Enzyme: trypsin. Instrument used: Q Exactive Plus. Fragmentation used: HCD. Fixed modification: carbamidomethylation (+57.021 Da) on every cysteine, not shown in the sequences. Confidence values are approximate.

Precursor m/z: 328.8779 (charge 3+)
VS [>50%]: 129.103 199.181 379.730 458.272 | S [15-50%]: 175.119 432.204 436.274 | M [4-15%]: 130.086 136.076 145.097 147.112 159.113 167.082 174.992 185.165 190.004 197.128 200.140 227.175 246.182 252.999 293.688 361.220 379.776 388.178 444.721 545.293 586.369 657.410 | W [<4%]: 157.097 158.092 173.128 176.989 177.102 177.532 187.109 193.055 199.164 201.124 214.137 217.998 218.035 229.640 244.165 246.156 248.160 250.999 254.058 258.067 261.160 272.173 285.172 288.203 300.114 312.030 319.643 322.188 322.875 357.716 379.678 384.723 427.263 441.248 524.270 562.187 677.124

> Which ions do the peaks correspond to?
y1 175.119; y3 361.220; y4 458.272; y4++ 229.640; y5 586.369; y5++ 293.688; y6 657.410; y7++ 379.730; y8++ 436.274; b2 227.175; y1-NH3 158.092; y4-NH3 441.248; y5-NH3++ 285.172; y8-H2O++ 427.263; a2 199.181; precursor-H2O+++ 322.875; int. SV-CO 159.113; int. SV 187.109; int. AK 200.140

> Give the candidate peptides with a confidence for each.
* LITAKPSVR - very strong, 99%

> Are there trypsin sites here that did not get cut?
There are none.

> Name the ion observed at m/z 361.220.
What appears at m/z 361.220 is y3, namely the last 3 residues (SVR), charge 1+.

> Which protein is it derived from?
Calnexin (cnxA, Q55BA8), residues 168 to 176; the same sequence is also encoded elsewhere (other genes: 1).

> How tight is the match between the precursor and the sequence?
The m/z should be 328.8782 in theory, so the error is -0.9 ppm.